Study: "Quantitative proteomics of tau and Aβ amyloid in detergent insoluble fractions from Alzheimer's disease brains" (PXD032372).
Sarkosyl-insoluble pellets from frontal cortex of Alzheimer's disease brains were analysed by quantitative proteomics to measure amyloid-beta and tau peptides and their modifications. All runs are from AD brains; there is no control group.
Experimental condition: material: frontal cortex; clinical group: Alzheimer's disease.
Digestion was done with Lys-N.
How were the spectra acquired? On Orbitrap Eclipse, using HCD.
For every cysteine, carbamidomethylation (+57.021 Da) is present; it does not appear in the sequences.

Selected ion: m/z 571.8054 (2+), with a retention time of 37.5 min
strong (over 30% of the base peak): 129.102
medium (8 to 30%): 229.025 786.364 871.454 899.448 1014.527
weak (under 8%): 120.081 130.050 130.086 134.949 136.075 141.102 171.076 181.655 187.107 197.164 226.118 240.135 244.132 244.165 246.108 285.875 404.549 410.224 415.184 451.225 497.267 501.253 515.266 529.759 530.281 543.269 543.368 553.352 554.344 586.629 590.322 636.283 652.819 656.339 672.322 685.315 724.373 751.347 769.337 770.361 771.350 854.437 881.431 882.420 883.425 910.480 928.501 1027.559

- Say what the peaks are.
  y2 (244.17); y9 (1014.53); b2 (244.13); b5 (543.27); b6 (672.32); b7 (786.36); b8 (899.45); b9 (1027.56); b2-H2O (226.12); b7-NH3 (769.34); b8-H2O (881.43); b8-NH3 (882.42); a8 (871.45); int N[Deamidated]GEL (415.18); b8-NH3 isotope (883.43)

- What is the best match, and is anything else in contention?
  KN[Deamidated]GELENIKP 98%

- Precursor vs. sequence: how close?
  The calculated m/z comes out at 571.8062, for an error of -1.4 ppm.

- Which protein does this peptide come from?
  Platelet-activating factor acetylhydrolase IB subunit alpha2 (PAFAH1B2, P68402), residues 86 to 95.

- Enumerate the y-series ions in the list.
  y2 and y9.